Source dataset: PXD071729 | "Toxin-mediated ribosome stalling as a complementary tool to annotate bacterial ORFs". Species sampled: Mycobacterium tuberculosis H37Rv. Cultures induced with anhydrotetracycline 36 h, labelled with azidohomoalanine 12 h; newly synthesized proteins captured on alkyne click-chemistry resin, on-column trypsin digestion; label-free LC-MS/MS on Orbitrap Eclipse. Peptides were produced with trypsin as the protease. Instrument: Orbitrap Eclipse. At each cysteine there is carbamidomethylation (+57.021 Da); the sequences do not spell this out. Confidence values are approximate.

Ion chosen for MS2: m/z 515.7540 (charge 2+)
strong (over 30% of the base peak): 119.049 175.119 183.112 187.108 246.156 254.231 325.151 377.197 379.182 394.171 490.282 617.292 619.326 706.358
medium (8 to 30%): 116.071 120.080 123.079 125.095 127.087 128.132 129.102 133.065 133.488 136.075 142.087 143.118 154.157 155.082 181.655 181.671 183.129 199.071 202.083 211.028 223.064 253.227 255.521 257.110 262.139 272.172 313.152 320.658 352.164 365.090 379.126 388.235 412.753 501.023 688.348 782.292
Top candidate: [Gln->pyro-Glu]-QVNSELMAR
Confidence in the match: confident
Mods: cyclisation to pyroglutamate on the N-terminus | Molecular formula: C42H71N13O15S | Backbone bonds with an ion: 6 of 8 | Protein: Probable multifunctional mycocerosic acid synthase membrane-associated Mas (mas, I6Y231) | Protein positions: 670-678 | Organism: Mycobacterium tuberculosis | Observed mass: 1029.493 Da
Matched peaks:
mz,ion
490.282,y4
377.197,y3
183.112,a2
175.119,y1
619.326,y5
706.358,y6
246.156,y2
325.151,b3
394.171,b4-H2O
688.348,y6-H2O